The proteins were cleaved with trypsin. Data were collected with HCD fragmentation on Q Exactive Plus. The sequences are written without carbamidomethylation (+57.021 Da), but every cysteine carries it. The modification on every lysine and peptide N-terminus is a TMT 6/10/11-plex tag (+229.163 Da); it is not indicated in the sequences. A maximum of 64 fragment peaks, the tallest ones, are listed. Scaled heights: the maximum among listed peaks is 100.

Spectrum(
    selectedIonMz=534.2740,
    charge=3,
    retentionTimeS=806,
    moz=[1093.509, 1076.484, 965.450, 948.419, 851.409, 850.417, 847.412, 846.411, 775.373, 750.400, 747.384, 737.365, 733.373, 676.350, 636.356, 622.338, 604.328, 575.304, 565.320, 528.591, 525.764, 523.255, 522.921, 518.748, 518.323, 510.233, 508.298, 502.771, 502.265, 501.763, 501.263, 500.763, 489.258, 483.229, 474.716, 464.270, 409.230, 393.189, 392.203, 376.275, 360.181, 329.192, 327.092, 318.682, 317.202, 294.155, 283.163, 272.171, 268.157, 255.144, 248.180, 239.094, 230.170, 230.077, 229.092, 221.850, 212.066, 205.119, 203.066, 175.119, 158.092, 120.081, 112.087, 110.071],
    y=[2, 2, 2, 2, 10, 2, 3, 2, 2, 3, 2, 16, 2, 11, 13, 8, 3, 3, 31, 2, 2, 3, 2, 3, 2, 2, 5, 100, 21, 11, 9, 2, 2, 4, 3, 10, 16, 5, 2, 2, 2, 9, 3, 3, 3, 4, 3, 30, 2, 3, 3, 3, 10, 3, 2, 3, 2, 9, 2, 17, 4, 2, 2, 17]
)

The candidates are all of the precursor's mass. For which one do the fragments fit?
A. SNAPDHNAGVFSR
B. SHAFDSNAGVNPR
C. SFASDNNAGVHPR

Result: C, SFASDNNAGVHPR. Matched b and y ions by option: 13 for A, 3 for B and 17 for C.

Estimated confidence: 0.99
Matched peaks: 175.119 y1; 272.171 y2; 409.230 y3; 205.119 y3++; 508.298 y4; 565.320 y5; 283.163 y5++; 636.356 y6; 318.682 y6++; 750.400 y7; 317.202 b1; 464.270 b2; 622.338 b4; 737.365 b5; 851.409 b6; 965.450 b7; 1093.509 b9; 158.092 y1-NH3; 255.144 y2-NH3; 392.203 y3-NH3; 733.373 y7-NH3; 847.412 y8-NH3; 604.328 b4-H2O; 948.419 b7-NH3; 1076.484 b9-NH3; 528.591 p-NH3+++; 203.066 SD internal; 229.092 NN internal; 230.077 DN internal; 294.155 GVH internal; 110.071 H immonium; 112.087 R-NH3 immonium; 120.081 F immonium; 230.170 whole tag